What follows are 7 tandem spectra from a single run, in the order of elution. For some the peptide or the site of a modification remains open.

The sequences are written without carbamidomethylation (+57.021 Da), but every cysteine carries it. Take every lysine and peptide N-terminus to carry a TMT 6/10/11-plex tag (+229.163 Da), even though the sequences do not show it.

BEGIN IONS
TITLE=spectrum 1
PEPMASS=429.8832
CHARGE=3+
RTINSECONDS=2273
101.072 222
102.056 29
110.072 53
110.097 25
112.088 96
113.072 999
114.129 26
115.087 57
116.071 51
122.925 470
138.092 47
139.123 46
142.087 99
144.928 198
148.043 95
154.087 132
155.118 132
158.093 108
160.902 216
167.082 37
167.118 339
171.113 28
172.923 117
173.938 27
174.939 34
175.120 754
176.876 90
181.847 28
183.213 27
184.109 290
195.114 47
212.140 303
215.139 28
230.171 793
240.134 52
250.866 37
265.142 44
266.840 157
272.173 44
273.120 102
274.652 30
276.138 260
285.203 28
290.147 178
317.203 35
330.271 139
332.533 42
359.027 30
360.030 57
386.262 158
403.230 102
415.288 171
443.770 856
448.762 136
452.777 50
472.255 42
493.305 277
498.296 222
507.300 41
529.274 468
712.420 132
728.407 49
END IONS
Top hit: unknown

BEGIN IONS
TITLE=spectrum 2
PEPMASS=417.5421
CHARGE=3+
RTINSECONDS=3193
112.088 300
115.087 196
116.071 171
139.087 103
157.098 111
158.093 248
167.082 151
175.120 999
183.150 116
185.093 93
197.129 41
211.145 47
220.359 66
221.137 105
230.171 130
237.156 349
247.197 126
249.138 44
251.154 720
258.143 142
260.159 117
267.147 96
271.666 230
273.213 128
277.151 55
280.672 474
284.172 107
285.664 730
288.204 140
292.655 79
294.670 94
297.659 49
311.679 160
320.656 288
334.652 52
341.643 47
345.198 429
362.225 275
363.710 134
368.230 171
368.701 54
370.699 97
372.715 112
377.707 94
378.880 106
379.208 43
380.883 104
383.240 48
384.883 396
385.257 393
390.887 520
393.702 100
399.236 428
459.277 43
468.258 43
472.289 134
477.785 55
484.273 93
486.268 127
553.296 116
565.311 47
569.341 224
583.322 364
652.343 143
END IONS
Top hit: not identified

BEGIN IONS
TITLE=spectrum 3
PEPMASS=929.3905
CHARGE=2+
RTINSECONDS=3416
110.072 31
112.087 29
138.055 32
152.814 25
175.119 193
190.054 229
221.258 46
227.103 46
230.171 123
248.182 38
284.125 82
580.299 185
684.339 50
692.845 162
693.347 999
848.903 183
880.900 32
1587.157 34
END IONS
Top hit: no confident match

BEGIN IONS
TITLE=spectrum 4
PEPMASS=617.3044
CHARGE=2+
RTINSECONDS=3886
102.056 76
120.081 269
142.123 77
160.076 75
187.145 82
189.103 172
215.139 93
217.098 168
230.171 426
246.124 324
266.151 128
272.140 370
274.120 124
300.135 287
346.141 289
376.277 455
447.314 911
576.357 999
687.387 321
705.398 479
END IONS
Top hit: no confident match

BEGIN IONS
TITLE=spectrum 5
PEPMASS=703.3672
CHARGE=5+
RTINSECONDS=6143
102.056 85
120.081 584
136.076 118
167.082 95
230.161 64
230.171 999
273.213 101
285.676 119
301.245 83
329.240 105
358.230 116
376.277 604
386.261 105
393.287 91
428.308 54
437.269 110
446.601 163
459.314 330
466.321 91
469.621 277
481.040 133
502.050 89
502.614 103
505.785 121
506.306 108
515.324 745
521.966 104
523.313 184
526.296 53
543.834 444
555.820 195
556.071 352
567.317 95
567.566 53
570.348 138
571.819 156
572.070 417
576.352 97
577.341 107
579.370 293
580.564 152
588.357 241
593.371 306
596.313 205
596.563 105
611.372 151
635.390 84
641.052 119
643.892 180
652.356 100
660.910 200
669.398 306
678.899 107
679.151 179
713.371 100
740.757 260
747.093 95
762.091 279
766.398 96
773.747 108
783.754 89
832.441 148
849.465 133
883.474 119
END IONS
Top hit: unidentified

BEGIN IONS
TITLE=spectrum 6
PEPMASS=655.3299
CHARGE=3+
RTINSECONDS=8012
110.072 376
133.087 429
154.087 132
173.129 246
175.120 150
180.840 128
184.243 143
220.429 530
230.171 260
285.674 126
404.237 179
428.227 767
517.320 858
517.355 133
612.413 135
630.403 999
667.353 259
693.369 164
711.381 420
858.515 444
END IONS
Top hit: unidentified

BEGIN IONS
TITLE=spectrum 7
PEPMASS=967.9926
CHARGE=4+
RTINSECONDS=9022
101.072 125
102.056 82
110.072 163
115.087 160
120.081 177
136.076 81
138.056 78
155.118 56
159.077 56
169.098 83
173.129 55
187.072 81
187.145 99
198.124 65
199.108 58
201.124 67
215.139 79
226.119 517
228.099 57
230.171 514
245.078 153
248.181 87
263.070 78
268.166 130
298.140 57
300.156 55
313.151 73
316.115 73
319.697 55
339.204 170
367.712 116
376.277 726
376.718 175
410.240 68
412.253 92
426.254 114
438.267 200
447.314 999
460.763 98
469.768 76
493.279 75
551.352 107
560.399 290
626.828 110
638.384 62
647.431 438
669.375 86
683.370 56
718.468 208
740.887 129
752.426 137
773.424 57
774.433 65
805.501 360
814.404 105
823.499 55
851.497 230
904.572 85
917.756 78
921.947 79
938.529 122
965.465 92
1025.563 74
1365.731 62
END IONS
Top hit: S[+79.9663]SFVTRHSRIPVLAQEIDS[+79.9663]TFESSSAISAK, probability 10%; S[+79.9663]SFVTRHSRIPVLAQEIDSTFESS[+79.9663]SAISAK, probability 10%; S[+79.9663]SFVTRHSRIPVLAQEIDST[+79.9663]FESSSAISAK, probability 5%; S[+79.9663]SFVTRHSRIPVLAQEIDSTFES[+79.9663]SSAISAK, probability 5%
Too few site-determining ions to place the modification firmly.
Labelled peaks, assuming the first:
y1: 376.277
y2: 447.314
y4: 647.431
y5: 718.468
y6: 805.501
b10^2: 740.887
int(VLAQ): 412.253
immonium Q: 101.072
immonium E: 102.056
immonium H: 110.072
immonium F: 120.081
intact tag: 230.171

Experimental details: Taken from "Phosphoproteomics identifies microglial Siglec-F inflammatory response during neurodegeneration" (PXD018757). The analysed material came from Mus musculus. Sample details: method: TMT labelled, phosphopeptide enrichment, LC-MS/MS. Digestion was done with trypsin. Method used for fragmentation: HCD.